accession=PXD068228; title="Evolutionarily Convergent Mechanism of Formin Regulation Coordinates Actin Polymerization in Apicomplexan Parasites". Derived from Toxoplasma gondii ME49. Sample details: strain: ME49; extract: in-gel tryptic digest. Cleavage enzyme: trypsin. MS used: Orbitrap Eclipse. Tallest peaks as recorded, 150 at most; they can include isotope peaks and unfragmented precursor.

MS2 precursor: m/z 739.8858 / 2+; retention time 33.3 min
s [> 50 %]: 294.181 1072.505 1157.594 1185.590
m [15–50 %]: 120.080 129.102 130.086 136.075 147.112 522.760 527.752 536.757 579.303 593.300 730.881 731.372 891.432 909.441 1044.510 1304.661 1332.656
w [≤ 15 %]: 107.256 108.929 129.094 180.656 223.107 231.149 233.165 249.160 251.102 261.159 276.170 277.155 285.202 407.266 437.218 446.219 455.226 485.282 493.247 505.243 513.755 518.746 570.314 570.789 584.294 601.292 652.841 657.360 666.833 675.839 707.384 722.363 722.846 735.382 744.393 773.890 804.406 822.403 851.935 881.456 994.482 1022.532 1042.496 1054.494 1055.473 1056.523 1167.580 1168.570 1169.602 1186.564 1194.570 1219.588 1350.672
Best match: KRAESYSSYIFK [0.99]
Modifications: none
Monoisotopic mass: 1477.7565 Da
Precursor mass error: +0.4 ppm
Matched intensity: 86%
Backbone bonds with an ion: 9 of 11
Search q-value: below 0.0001
What each peak is:
120.080	imm(F)
129.102	y(1)-H2O
130.086	y(1)-NH3
136.075	imm(Y)
147.112	y(1)
223.107	SY-CO internal
233.165	IF-CO internal
251.102	SY internal
261.159	IF internal
276.170	y(2)-H2O
277.155	y(2)-NH3
285.202	b(2)
294.181	y(2)
407.266	y(3)
446.219	b(8)-H2O^2
455.226	b(8)^2
485.282	b(4)
527.752	b(9)-H2O^2
536.757	b(9)^2
584.294	b(10)-H2O^2
593.300	b(10)^2
657.360	y(5)
666.833	b(11)^2
675.839	y(11)^2
707.384	a(6)
730.881	precursor-H2O^2
731.372	precursor-NH3^2
735.382	b(6)
744.393	y(6)
804.406	b(7)-H2O
822.403	b(7)
891.432	b(8)-H2O
909.441	b(8)
994.482	y(8)
1044.510	a(9)
1054.494	b(9)-H2O
1055.473	b(9)-NH3
1072.505	b(9)
1157.594	a(10)
1167.580	b(10)-H2O
1168.570	b(10)-NH3
1185.590	b(10)
1194.570	y(10)
1304.661	a(11)
1332.656	b(11)
1350.672	y(11)